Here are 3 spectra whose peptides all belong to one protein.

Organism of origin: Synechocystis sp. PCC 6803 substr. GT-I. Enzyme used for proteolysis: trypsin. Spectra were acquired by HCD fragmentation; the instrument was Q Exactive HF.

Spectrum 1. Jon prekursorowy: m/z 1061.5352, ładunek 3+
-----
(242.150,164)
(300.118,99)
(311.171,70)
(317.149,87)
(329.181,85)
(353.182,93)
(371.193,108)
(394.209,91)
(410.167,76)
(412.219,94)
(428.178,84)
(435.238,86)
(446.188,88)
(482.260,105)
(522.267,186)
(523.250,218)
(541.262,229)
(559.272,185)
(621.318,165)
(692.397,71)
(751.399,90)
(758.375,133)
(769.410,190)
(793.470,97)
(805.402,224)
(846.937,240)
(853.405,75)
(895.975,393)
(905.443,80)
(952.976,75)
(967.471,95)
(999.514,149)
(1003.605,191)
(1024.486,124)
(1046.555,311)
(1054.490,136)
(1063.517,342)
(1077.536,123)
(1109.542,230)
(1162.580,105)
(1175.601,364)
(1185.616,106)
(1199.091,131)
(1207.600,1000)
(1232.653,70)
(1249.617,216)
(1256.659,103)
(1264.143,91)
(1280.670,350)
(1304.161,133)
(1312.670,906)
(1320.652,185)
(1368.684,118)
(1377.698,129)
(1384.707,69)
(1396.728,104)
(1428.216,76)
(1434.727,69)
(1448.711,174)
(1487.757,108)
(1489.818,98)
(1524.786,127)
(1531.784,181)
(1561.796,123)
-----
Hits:
1) LGASTEPLPVGIDQNELQASVGTFHWLM[+15.9949]R, probability 0.99
Explained peaks: 1207.600 = y21^2+; 1312.670 = y23^2+; 1175.601 = y21-64^2+; 1280.670 = y23-64^2+; 1063.517 = y8; 1109.542 = y19^2+; 541.262 = b6-18; 1249.617 = y10; 769.410 = b8; 559.272 = b6; 1320.652 = y11; 1448.711 = y12; 621.318 = y4; 242.150 = b3; 999.514 = y8-64; 758.375 = y5; 1304.161 = y23-17^2+; 1199.091 = y21-17^2+; 1024.486 = y17^2+; 1077.536 = y19-64^2+; 1561.796 = y13; 1368.684 = y24-17^2+; 371.193 = ELQ internal; 1185.616 = y10-64; 1162.580 = y9; 482.260 = PVGID internal; 1256.659 = y11-64; 412.219 = b5-18; 353.182 = ELQ-18 internal; 1264.143 = y22^2+; 751.399 = b8-18; 435.238 = y3; 329.181 = b4; 905.443 = y6; 311.171 = b4-18; 1232.653 = b13-18; 1384.707 = y12-64

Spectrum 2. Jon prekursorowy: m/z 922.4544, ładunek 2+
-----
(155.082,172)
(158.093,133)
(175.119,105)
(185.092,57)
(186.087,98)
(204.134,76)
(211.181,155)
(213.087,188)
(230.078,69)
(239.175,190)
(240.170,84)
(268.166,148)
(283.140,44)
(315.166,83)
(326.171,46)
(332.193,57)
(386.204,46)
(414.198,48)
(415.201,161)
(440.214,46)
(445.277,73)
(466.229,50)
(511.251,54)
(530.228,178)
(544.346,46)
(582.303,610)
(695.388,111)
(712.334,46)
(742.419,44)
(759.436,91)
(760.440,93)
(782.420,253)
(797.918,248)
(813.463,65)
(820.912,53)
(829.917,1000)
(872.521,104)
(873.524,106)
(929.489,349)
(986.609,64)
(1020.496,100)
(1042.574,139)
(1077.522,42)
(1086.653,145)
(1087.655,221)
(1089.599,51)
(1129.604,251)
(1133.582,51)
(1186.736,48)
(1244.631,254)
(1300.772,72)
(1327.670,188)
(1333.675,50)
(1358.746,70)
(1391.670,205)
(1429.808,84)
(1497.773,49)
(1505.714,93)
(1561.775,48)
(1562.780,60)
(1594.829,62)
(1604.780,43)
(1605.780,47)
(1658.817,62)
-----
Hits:
1) NAPGIM[+15.9949]DSLFSLPFYR, probability 0.99
Explained peaks: 829.917 = y14^2+; 582.303 = y4; 929.489 = y7; 1244.631 = y10; 782.420 = y6; 1129.604 = y9; 797.918 = y14-64^2+; 1391.670 = y11; 1327.670 = y11-64; 530.228 = PGIM[+15.9949]D internal; 155.082 = PG internal; 415.201 = PGIM[+15.9949] internal; 268.166 = PGI internal; 1042.574 = y8; 158.093 = a2; 695.388 = y5; 175.119 = y1; 186.087 = b2; 1658.817 = y14; 1594.829 = y14-64; 1562.780 = y13 isotope; 820.912 = y14-18^2+; 1497.773 = y13-64; 1561.775 = y13; 283.140 = b3
Looks chimeric with: GGDLAENVTILSQVLQGK, 2+, precursor 921.50. Ions: 204.134 = y2; 230.078 = b3; 332.193 = y3; 414.198 = b5; 445.277 = y4; 544.346 = y5; 759.436 = y7; 872.521 = y8; 1086.653 = y10

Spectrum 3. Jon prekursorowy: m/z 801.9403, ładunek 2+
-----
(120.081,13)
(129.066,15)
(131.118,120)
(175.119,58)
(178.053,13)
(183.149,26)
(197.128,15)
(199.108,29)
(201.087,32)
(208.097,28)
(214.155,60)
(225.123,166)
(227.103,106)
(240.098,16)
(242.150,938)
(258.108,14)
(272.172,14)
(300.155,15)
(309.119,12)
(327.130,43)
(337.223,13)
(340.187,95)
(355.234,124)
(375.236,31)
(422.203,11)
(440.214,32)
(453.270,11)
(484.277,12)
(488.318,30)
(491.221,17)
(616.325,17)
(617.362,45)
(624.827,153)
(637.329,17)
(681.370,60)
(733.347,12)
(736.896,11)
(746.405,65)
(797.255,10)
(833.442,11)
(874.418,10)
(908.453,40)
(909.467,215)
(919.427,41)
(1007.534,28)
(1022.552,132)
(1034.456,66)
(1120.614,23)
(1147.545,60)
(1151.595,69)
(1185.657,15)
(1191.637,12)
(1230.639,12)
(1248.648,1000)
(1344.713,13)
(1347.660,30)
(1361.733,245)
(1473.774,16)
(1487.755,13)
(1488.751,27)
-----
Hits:
1) IQLPEIYEELSLR, probability 0.99
Explained peaks: 1248.648 = y10; 242.150 = b2; 1361.733 = y11; 909.467 = y7; 225.123 = b2-17; 624.827 = y10^2+; 1022.552 = y8; 355.234 = b3; 227.103 = PE internal; 340.187 = LPE internal; 1151.595 = y9; 746.405 = y6; 214.155 = a2; 681.370 = y11^2+; 175.119 = y1; 617.362 = y5; 375.236 = y3; 488.318 = y4; 199.108 = PE-28 internal; 337.223 = b3-18; 1344.713 = y11-17; 1230.639 = y10-18; 453.270 = LPEI internal

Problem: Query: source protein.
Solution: Phosphoenolpyruvate carboxylase (ppc, P74299).

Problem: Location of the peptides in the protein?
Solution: LGASTEPLPVGIDQNELQASVGTFHWLMR (147-175), IQLPEIYEELSLR (385-397), NAPGIMDSLFSLPFYR (618-633).

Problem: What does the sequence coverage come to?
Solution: Covered residues: 58/1034 (6%).